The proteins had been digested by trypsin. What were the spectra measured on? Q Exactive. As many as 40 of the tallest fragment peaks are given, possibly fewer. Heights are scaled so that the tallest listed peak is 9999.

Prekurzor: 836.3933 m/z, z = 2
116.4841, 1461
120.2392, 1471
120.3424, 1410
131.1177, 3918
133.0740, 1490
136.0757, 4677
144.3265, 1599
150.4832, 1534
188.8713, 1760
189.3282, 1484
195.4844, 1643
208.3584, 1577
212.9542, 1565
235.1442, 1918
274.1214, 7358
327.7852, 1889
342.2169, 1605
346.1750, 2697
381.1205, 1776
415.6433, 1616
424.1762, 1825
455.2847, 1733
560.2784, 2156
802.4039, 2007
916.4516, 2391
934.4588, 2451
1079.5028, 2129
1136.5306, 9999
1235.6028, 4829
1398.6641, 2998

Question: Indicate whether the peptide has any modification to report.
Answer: Yes, it carries carbamidomethylation on C2.

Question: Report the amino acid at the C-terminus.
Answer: Arginine, symbol R.

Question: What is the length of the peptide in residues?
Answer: 13 residues long.

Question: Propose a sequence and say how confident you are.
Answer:
  LC(cam)YVGYNIEQEQR	99%

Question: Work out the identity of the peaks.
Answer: 1136.53 y9; 274.12 b2; 1235.60 y10; 136.08 imm Y; 1398.66 y11; 916.45 y7; 560.28 y4; 1079.50 y8; 802.40 y6